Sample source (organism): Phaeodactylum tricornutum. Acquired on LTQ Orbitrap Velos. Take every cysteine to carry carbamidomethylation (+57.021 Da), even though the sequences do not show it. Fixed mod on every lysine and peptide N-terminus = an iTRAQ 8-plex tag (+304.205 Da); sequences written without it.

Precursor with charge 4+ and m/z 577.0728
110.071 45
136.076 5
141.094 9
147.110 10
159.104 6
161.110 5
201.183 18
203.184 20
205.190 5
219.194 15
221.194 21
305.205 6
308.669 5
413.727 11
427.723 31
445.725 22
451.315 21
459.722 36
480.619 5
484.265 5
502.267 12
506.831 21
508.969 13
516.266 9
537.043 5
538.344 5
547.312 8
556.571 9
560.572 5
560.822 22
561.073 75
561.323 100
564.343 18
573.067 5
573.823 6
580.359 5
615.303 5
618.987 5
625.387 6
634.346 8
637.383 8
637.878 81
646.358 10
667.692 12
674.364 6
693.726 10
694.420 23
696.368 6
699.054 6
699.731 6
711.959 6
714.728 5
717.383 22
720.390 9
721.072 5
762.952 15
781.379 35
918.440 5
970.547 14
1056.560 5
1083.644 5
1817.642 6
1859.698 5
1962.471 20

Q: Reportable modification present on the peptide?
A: Yes, the peptide carries oxidation on M6.

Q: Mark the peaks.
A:
110.071: H immonium
451.315: y1
459.722: b7^2+
506.831: y3^2+
508.969: y7^3+
516.266: b8^2+
547.312: b4
561.073: precursor-CH4SO^4+
561.323: precursor-CH4SO^4+ M+1
564.343: y4^2+
580.359: y2
618.987: b12^3+
634.346: b5
637.878: y5^2+
694.420: y6^2+
717.383: b6-CH4SO
762.952: y7^2+
781.379: b6
918.440: b7

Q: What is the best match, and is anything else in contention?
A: GAGGSM(ox)HIFDKEK
Certainty: firm

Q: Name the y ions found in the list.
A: y1, y2, y3, y4, y5, y6 and y7.

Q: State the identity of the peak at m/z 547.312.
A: m/z 547.312, ion b4, the first 4 residues (GAGG), charge 1+.

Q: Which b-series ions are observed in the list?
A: b4, b5, b6, b7, b8 and b12.

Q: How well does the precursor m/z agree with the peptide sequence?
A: Error in ppm: -1.9 (calculated m/z 577.0739).